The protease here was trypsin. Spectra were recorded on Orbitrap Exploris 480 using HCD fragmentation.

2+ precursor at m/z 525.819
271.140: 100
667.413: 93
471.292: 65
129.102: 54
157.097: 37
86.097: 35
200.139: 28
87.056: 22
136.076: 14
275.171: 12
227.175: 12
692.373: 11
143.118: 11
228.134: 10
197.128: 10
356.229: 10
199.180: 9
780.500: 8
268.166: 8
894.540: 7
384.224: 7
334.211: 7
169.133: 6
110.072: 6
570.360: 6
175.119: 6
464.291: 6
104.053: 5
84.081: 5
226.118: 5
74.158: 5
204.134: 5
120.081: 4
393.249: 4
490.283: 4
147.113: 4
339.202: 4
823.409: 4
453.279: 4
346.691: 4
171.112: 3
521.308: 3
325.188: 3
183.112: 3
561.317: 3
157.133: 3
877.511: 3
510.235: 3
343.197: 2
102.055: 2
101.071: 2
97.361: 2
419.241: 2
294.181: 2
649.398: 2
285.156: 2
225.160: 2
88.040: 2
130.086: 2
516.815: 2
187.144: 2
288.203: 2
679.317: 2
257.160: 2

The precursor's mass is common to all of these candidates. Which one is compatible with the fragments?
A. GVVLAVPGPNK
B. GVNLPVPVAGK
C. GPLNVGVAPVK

B, namely GVNLPVPVAGK.

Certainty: high
Peak annotations: 271.140 [b(3)] | 667.413 [y(7)] | 471.292 [y(5)] | 129.102 [a(2)] | 157.097 [b(2)] | 86.097 [Imm-L/I] | 200.139 [internal-NL-28] | 87.056 [Imm-N] | 275.171 [y(3)] | 143.118 [internal-VA-28] | 228.134 [internal-NL] | 197.128 [internal-PV] | 356.229 [y(4)-18] | 780.500 [y(8)] | 268.166 [internal-PVA] | 894.540 [y(9)] | 384.224 [b(4)] | 334.211 [y(7)^2+] | 169.133 [internal-PV-28] | 570.360 [y(6)] | 84.081 [Imm-K-17] | 204.134 [y(2)] | 393.249 [internal-PVPV] | 147.113 [y(1)] | 171.112 [internal-VA] | 521.308 [internal-PVPVAG] | 325.188 [internal-NLP] | 877.511 [y(9)-17] | 294.181 [internal-PVP] | 130.086 [y(1)-17] | 516.815 [precursor-18^2+] | 257.160 [y(3)-18]